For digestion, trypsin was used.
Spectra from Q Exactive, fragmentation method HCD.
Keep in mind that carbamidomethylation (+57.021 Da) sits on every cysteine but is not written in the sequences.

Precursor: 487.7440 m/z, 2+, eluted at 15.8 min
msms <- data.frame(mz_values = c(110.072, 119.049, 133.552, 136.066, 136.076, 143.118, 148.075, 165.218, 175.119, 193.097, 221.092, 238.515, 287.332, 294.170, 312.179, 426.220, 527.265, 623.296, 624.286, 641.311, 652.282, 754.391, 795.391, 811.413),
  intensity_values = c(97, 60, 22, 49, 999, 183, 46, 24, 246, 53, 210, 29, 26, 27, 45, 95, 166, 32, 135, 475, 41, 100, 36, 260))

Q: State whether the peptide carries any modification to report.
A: The answer is no.

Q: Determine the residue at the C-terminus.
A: That is arginine (R).

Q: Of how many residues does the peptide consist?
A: Number of residues: 8.

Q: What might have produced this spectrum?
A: YGLNTNHR (99%)

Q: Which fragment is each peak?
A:
136.076,immonium Y
641.311,y5
811.413,y7
175.119,y1
221.092,b2
527.265,y4
624.286,y5-17
754.391,y6
110.072,immonium H
426.220,y3
193.097,a2
312.179,y2
623.296,y5-18